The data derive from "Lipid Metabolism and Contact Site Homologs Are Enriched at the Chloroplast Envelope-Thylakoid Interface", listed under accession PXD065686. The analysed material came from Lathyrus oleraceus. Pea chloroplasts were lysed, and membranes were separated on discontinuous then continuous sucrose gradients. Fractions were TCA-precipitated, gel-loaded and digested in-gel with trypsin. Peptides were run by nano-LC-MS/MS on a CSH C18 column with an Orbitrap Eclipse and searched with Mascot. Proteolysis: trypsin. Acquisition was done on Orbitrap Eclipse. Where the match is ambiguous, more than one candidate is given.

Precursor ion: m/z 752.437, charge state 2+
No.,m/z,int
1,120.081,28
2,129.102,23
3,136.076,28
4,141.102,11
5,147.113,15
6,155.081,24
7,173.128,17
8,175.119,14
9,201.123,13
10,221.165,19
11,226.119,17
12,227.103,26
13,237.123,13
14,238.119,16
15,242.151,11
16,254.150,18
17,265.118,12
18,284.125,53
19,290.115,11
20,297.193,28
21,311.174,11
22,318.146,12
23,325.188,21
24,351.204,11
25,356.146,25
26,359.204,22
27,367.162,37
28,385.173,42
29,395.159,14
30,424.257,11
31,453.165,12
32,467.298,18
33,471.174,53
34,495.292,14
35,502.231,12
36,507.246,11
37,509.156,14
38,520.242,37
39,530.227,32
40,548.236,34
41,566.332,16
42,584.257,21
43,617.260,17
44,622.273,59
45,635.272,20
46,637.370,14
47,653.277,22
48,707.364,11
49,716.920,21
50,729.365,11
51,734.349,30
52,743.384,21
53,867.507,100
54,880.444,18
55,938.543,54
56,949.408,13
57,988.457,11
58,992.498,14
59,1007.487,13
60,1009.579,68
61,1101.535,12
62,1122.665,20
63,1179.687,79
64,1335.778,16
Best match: APGVGLAAPQIGIPSR
Assignment confidence: 99%
Mods: none | Calculated monoisotopic mass: 1502.8569 Da | Intensity explained: 38% | Bond coverage: 10 of 15 | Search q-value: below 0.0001 | Precursor neutral mass: 1502.859 Da | Order not fixed by the main ion series: P9-I13, P14-S15
Fragment matches:
mz,ion
175.12,y1
359.20,y3
867.51,y8
938.54,y9
1009.58,y10
1122.67,y11
1179.69,y12
1335.78,y14
716.92,y15^2
226.12,b3
325.19,b4
495.29,b6
566.33,b7
637.37,b8
141.10,a2
297.19,a4
467.30,a6
242.15,int. GLA
254.15,int. PGV
311.17,int. PGVG
424.26,int. PGVGL